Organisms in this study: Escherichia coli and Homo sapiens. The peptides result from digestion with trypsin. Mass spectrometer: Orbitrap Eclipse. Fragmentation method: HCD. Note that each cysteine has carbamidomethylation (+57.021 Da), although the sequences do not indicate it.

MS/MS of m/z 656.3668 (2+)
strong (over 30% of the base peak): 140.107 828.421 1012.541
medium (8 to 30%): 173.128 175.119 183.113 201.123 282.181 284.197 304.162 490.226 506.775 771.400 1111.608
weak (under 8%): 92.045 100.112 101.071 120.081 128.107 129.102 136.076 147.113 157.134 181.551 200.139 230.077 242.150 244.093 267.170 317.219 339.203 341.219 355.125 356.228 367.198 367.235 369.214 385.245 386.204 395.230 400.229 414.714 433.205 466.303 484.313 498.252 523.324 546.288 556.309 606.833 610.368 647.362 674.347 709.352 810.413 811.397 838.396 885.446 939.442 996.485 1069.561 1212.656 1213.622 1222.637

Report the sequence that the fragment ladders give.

Precursor at m/z 656.3668 and 2+, hence neutral mass 1310.719 Da.

From a start of water plus a proton (19.018), the y ions read from the C-terminal end:
y1 175.119: +156.101 = R
y2 304.162: +129.043 = E
y3 433.205: +129.043 = E
y4 490.226: +57.021 = G
y(n) 674.347: +184.121 = perhaps A + L/I (order unknown)
y(n) 771.400: +97.053 = P
y(n) 828.421: +57.021 = G
y(n) 1012.541: +184.120 = perhaps A + L/I (order unknown)
y(n) 1111.608: +99.067 = V
y(n) 1212.656: +101.048 = T
Step from the final y ion to the whole peptide (MH+): 99.07 = V

Starting from a proton (1.007), the b series reads from the N-terminus:
b2 201.123: +200.116 = perhaps L/I + S, or T + V (order unknown)
b(n) 484.313: +283.190 = a gap of unknown composition

Together the steps give VTV(184.120 Da)GP(184.121 Da)GEER, with each open stretch written as its mass.

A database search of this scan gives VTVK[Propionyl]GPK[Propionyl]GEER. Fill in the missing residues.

K[Propionyl] weighs 184.121, for the gap of 184.120.
K[Propionyl] weighs 184.121, for the gap of 184.121.
Calculated mass 1310.719 Da; observed 1310.719 Da.

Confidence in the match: 0.90
Interpreted peaks: 175.12 [y1+] | 304.16 [y2+] | 433.21 [y3+] | 490.23 [y4+] | 674.35 [y5+] | 771.40 [y6+] | 386.20 [y6++] | 828.42 [y7+] | 414.71 [y7++] | 1012.54 [y8+] | 506.78 [y8++] | 1111.61 [y9+] | 556.31 [y9++] | 1212.66 [y10+] | 606.83 [y10++] | 201.12 [b2+] | 484.31 [b4+] | 810.41 [y7-H2O+] | 811.40 [y7-NH3+] | 183.11 [b2-H2O+] | 282.18 [b3-H2O+] | 466.30 [b4-H2O+] | 523.32 [b5-H2O+] | 173.13 [a2+] | 647.36 [parent-H2O++] | 242.15 [int. K[Propionyl]G] | 284.20 [int. VK[Propionyl]] | 339.20 [int. K[Propionyl]GP] | 341.22 [int. VK[Propionyl]G] | 367.24 [int. TVK[Propionyl]-H2O] | 385.25 [int. TVK[Propionyl]]